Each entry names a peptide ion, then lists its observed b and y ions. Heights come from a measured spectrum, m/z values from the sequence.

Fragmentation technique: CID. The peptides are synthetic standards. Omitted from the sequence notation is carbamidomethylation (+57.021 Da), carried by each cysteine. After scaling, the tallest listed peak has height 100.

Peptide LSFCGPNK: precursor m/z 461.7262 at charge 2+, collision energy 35
147.113 = 1.5 = y1
201.123 = 23.5 = b2
208.119 = 0.1 = y4++
261.156 = 1.0 = y2
288.134 = 0.4 = y5++
348.192 = 1.8 = b3
358.208 = 5.4 = y3
361.668 = 42.0 = y6++
405.184 = 6.6 = y7++
415.230 = 29.1 = y4
508.222 = 10.4 = b4
565.244 = 1.8 = b5
575.261 = 34.6 = y5
662.297 = 0.3 = b6
722.329 = 100.0 = y6
776.340 = 4.6 = b7
809.361 = 36.4 = y7

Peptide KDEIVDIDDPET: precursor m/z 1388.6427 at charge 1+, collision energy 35
461.188 = 0.4 = y4
486.256 = 2.8 = b4
576.215 = 0.7 = y5
585.324 = 15.7 = b5
689.299 = 0.8 = y6
700.351 = 25.9 = b6
804.326 = 1.8 = y7
813.435 = 20.4 = b7
903.394 = 1.4 = y8
928.462 = 23.3 = b8
1016.478 = 3.7 = y9
1043.489 = 100.0 = b9
1140.542 = 0.9 = b10
1145.521 = 1.7 = y10
1260.548 = 0.5 = y11
1269.584 = 4.6 = b11

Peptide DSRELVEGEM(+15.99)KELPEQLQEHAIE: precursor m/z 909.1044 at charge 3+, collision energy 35
261.145 = 0.5 = y2
301.151 = 0.3 = b5++
332.182 = 1.4 = y3
359.167 = 1.7 = b3
415.206 = 1.0 = b7++
443.717 = 1.3 = b8++
469.241 = 8.8 = y4
484.246 = 1.3 = y8++
488.210 = 3.9 = b4
508.238 = 1.9 = b9++
597.293 = 7.5 = y10++
598.283 = 7.1 = y5
601.294 = 14.5 = b5
645.803 = 3.9 = b11++
700.362 = 38.9 = b6
710.325 = 17.8 = b12++
718.357 = 2.5 = y12++
726.342 = 12.9 = y6
766.867 = 70.6 = b13++
782.404 = 10.9 = y13++
815.393 = 11.1 = b14++
829.405 = 56.7 = b7
839.426 = 24.5 = y7
855.922 = 22.3 = y14++
879.914 = 19.9 = b15++
886.427 = 16.4 = b8
920.443 = 1.0 = y15++
943.944 = 12.3 = b16++
948.954 = 13.8 = y16++
967.484 = 8.0 = y8
1000.486 = 13.9 = b17++
1013.475 = 2.5 = y17++
1015.469 = 34.1 = b9
1063.010 = 2.2 = y18++
1064.515 = 6.9 = b18++
1096.527 = 7.2 = y9
1129.036 = 34.1 = b19++
1162.505 = 17.2 = b10
1184.073 = 5.3 = y20++
1193.580 = 100.0 = y10
1197.566 = 14.9 = b20++
1233.084 = 7.8 = b21++
1289.626 = 6.0 = b22++
1290.599 = 7.0 = b11
1305.639 = 0.9 = y22++
1306.664 = 18.4 = y11
1419.642 = 2.3 = b12
1435.706 = 6.7 = y12
1532.726 = 3.4 = b13
1563.801 = 0.5 = y13
1758.821 = 0.3 = b15

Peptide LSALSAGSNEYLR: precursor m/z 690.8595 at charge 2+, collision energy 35
201.123 = 0.8 = b2
272.160 = 8.7 = b3
288.203 = 6.8 = y2
385.245 = 9.2 = b4
391.196 = 0.8 = y6++
451.266 = 12.9 = y3
455.225 = 2.6 = y8++
472.277 = 5.8 = b5
498.741 = 5.1 = y9++
543.314 = 16.0 = b6
555.283 = 8.0 = y10++
580.309 = 6.9 = y4
590.801 = 14.0 = y11++
600.335 = 4.8 = b7
634.318 = 4.7 = y12++
687.367 = 0.1 = b8
694.352 = 0.7 = y5
781.384 = 25.3 = y6
801.410 = 1.9 = b9
838.405 = 100.0 = y7
909.442 = 53.9 = y8
930.453 = 5.5 = b10
996.474 = 73.4 = y9
1093.516 = 5.0 = b11
1109.559 = 8.2 = y10
1180.596 = 3.4 = y11
1206.600 = 4.6 = b12
1267.628 = 0.6 = y12

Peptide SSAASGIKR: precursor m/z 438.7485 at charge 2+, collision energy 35
175.071 = 32.4 = b2
175.119 = 32.4 = y1
237.163 = 0.8 = y4++
246.108 = 7.9 = b3
280.679 = 6.9 = y5++
303.214 = 17.6 = y2
316.198 = 13.5 = y6++
317.146 = 5.2 = b4
351.693 = 100.0 = b8++
351.716 = 100.0 = y7++
395.233 = 25.4 = y8++
404.178 = 4.9 = b5
416.298 = 15.1 = y3
461.199 = 0.8 = b6
473.319 = 20.9 = y4
560.352 = 37.4 = y5
574.283 = 2.6 = b7
631.389 = 20.7 = y6
702.378 = 23.5 = b8
702.426 = 23.5 = y7
789.458 = 0.5 = y8

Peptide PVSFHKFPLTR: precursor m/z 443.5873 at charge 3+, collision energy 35
175.119 = 2.7 = y1
195.129 = 0.4 = y3++
197.128 = 11.3 = b2
243.655 = 9.4 = y4++
276.167 = 2.9 = y2
284.160 = 4.2 = b3
317.190 = 5.7 = y5++
348.695 = 34.3 = b6++
381.237 = 19.2 = y6++
389.251 = 3.6 = y3
422.229 = 71.3 = b7++
431.229 = 18.8 = b4
449.767 = 6.0 = y7++
470.756 = 1.1 = b8++
486.303 = 58.9 = y4
523.301 = 5.5 = y8++
527.298 = 2.8 = b9++
566.817 = 100.0 = y9++
568.288 = 10.7 = b5
577.821 = 1.4 = b10++
616.351 = 29.3 = y10++
633.372 = 28.4 = y5
696.383 = 3.4 = b6
761.467 = 3.3 = y6
843.451 = 2.2 = b7
898.526 = 0.2 = y7
1045.594 = 0.1 = y8

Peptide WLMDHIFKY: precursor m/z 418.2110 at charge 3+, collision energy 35
182.081 = 11.0 = y1
229.126 = 0.2 = y3++
285.668 = 4.0 = y4++
300.171 = 13.7 = b2
310.176 = 1.3 = y2
342.152 = 3.3 = b5++
354.197 = 8.1 = y5++
398.694 = 3.1 = b6++
411.711 = 6.7 = y6++
431.211 = 0.8 = b3
457.245 = 22.2 = y3
472.228 = 5.5 = b7++
477.231 = 100.0 = y7++
533.773 = 64.2 = y8++
536.276 = 16.3 = b8++
546.238 = 3.5 = b4
570.329 = 6.2 = y4
683.297 = 1.5 = b5
707.388 = 0.7 = y5
796.381 = 0.1 = b6
822.414 = 4.0 = y6
943.449 = 0.3 = b7